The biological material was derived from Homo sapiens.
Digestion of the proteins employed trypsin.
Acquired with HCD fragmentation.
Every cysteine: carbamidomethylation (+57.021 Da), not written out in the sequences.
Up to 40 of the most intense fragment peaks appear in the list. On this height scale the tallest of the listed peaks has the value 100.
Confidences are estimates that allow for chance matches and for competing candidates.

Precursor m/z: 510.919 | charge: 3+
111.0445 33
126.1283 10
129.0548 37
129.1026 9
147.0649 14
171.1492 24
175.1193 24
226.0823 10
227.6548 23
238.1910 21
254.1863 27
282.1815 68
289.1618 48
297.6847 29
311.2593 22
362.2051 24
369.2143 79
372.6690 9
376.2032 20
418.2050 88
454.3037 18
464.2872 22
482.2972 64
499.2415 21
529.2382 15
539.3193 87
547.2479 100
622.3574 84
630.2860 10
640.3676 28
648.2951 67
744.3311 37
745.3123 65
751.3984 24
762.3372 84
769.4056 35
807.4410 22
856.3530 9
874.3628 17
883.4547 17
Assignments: 547.25 is y4+ | 418.21 is y3+ | 622.36 is b6-H2O+ | 762.34 is y6+ | 648.30 is y5+ | 745.31 is y6-NH3+ | 289.16 is y2+ | 744.33 is y6-H2O+ | 769.41 is b7+ | 640.37 is b6+ | 175.12 is y1+ | 751.40 is b7-H2O+ | 874.36 is y7-NH3+ | 883.45 is b8+ | 529.24 is y4-H2O+ | 630.29 is y5-H2O+ | 372.67 is y6-H2O++
First choice: (ac)-LSQIGVENTEENR
Assignment confidence: 99%
Elemental formula: C62H103N19O26
Calculated mass: 1529.7322 Da
Explained intensity: 52%
Stretches of unproven order: L1-V6